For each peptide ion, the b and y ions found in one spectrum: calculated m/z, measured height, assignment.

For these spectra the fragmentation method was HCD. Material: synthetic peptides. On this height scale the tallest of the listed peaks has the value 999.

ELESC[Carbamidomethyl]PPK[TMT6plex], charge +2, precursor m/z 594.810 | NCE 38
#1 243.134 [140] b2
#2 372.177 [70] b3
#3 376.276 [689] y1
#4 459.209 [20] b4
#5 473.328 [549] y2
#6 570.381 [999] y3
#7 730.412 [100] y4
#8 817.444 [130] y5
#9 946.487 [30] y6

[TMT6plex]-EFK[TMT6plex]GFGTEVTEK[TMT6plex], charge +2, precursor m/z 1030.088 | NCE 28
#1 359.213 [310] b1
#2 376.276 [999] y1
#3 505.318 [340] y2
#4 506.281 [160] b2
#5 606.366 [609] y3
#6 677.874 [140] b8(2+)
#7 705.434 [360] y4
#8 727.408 [80] b9(2+)
#9 777.451 [230] y10(2+)
#10 777.932 [160] b10(2+)
#11 834.477 [120] y5
#12 842.453 [170] b11(2+)
#13 850.985 [859] y11(2+)
#14 863.539 [629] b3
#15 920.561 [270] b4
#16 935.525 [90] y6
#17 992.546 [450] y7
#18 1067.629 [300] b5
#19 1124.651 [130] b6
#20 1139.615 [210] y8
#21 1196.636 [759] y9
#22 1225.698 [100] b7
#23 1354.741 [500] b8
#24 1453.809 [340] b9
#25 1553.894 [150] y10
#26 1554.857 [170] b10
#27 1683.899 [310] b11
#28 1700.962 [210] y11

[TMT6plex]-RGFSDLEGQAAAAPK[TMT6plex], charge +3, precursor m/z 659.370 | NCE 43
#1 193.639 [20] b1(2+)
#2 222.150 [20] b2(2+)
#3 237.168 [120] y2(2+)
#4 295.684 [10] b3(2+)
#5 339.200 [30] b4(2+)
#6 376.276 [509] y1
#7 386.271 [70] b1
#8 396.714 [999] b5(2+)
#9 453.256 [70] b6(2+)
#10 473.328 [779] y2
#11 517.777 [180] b7(2+)
#12 544.366 [120] y3
#13 546.288 [90] b8(2+)
#14 610.317 [160] b9(2+)
#15 615.403 [60] y4
#16 645.836 [30] b10(2+)
#17 677.393 [40] b4
#18 686.440 [30] y5
#19 757.477 [10] y6
#20 792.420 [360] b5
#21 905.504 [40] b6
#22 1034.547 [80] b7
#23 1091.568 [100] b8
#24 1219.627 [30] b9

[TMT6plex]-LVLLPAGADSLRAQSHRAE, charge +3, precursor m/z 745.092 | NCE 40
#1 148.060 [30] y1
#2 343.254 [749] b1
#3 364.178 [40] y6(2+)
#4 375.199 [60] y3
#5 442.323 [739] b2
#6 477.747 [30] y8(2+)
#7 512.258 [100] y4
#8 534.289 [20] y9(2+)
#9 555.407 [999] b3
#10 577.805 [619] y10(2+)
#11 599.290 [120] y5
#12 635.318 [50] y11(2+)
#13 668.491 [659] b4
#14 699.348 [40] y13(2+)
#15 718.445 [30] b12(2+)
#16 727.348 [70] y6
#17 734.866 [40] y14(2+)
#18 783.393 [380] y15(2+)
#19 798.385 [240] y7
#20 817.993 [30] b14(2+)
#21 836.581 [30] b6
#22 839.935 [110] y16(2+)
#23 861.509 [40] b15(2+)
#24 893.602 [30] b7
#25 896.477 [160] y17(2+)
#26 930.039 [70] b16(2+)
#27 946.011 [140] y18(2+)
#28 1079.666 [30] b9
#29 1154.603 [50] y10
#30 1565.778 [60] y15

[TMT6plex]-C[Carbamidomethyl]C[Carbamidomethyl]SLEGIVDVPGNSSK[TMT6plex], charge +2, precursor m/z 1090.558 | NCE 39
#1 376.276 [220] y1
#2 390.201 [210] b1
#3 463.308 [170] y2
#4 550.232 [160] b2
#5 550.340 [160] y3
#6 637.264 [290] b3
#7 664.383 [70] y4
#8 721.404 [60] y5
#9 750.348 [210] b4
#10 818.457 [999] y6
#11 879.390 [300] b5
#12 917.525 [250] y7
#13 936.412 [370] b6
#14 1032.552 [70] y8
#15 1049.496 [170] b7
#16 1131.621 [60] y9
#17 1148.564 [60] b8
#18 1263.591 [290] b9
#19 1301.726 [20] y11
#20 1362.660 [40] b10

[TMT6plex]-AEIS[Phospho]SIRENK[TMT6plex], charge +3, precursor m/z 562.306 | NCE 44
#1 301.207 [440] b1
#2 376.276 [969] y1
#3 388.235 [100] y4(2+)
#4 430.250 [999] b2
#5 444.777 [80] y5(2+)
#6 488.293 [80] y6(2+)
#7 490.319 [579] y2
#8 543.334 [200] b3
#9 619.361 [589] y3
#10 1255.661 [80] y8